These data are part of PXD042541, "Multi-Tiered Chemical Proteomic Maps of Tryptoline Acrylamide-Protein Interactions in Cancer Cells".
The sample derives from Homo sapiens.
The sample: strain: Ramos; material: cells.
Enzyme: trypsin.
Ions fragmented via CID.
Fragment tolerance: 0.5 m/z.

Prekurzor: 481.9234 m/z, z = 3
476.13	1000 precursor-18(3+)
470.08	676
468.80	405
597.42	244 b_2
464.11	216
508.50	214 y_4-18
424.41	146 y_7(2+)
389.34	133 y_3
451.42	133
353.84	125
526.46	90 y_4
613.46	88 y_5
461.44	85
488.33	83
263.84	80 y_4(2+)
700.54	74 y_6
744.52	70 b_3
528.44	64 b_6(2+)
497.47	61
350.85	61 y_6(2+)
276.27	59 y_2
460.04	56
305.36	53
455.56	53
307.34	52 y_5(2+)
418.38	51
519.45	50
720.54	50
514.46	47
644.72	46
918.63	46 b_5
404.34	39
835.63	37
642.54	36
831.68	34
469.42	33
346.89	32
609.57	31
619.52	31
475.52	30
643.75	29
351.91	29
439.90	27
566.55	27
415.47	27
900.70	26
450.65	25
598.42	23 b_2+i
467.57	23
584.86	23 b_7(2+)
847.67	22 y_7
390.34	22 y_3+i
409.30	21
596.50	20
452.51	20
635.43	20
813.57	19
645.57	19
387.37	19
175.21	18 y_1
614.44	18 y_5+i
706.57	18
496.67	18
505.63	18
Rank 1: [TMTpro]-YEFSSHITR
Probability correct: 99%
Close rivals: -
Theoretical neutral mass: 1442.7479 Da
Mass error: +0.3 ppm
Bonds covered: 7 of 8
Protein match: DNA-binding protein Ikaros (IKZF1, Q13422)
Species: Homo sapiens
Stretches of unproven order: Y1-E2